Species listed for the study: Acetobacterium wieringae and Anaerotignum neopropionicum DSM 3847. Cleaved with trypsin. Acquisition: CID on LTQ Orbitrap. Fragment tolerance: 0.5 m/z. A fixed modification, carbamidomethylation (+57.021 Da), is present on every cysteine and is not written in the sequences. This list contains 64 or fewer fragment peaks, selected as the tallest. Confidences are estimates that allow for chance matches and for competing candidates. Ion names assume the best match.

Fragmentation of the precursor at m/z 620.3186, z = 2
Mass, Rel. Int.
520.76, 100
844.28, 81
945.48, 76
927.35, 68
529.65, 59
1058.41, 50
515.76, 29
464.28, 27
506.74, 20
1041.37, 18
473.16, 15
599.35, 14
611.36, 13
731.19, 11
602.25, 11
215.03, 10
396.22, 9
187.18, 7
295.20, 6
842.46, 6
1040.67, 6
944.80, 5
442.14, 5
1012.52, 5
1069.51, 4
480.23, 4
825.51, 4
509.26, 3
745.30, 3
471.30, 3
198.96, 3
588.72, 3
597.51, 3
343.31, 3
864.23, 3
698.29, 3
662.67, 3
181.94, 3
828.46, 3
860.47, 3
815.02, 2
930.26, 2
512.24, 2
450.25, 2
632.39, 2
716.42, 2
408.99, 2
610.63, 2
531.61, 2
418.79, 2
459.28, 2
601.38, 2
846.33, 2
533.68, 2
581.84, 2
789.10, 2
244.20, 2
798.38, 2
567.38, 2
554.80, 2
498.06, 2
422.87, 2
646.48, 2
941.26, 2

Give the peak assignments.
181.94 y1 +Y
295.20 y2 +I
396.22 y3 +T
509.26 y4 +I
1041.37 y8
198.96 b2 +VV
442.14 b4 +DK
602.25 b5 +C
731.19 b6 +E
844.28 b7 +I
945.48 b8 +T
473.16 b8++
1058.41 b9 +I
529.65 b9++
927.35 b8-H2O
611.36 prec-H2O++

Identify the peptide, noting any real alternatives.
* VVDKCEITIY, probability 0.99

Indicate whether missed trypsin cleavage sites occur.
The enzyme failed to cut after K4, giving a count of 1.

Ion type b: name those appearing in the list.
b2, b4, b5, b6, b7, b8 and b9.

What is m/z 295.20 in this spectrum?
m/z: 295.20 | Ion: y2 | Description: the last 2 residues (IY), charge 1+

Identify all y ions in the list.
y1, y2, y3, y4 and y8.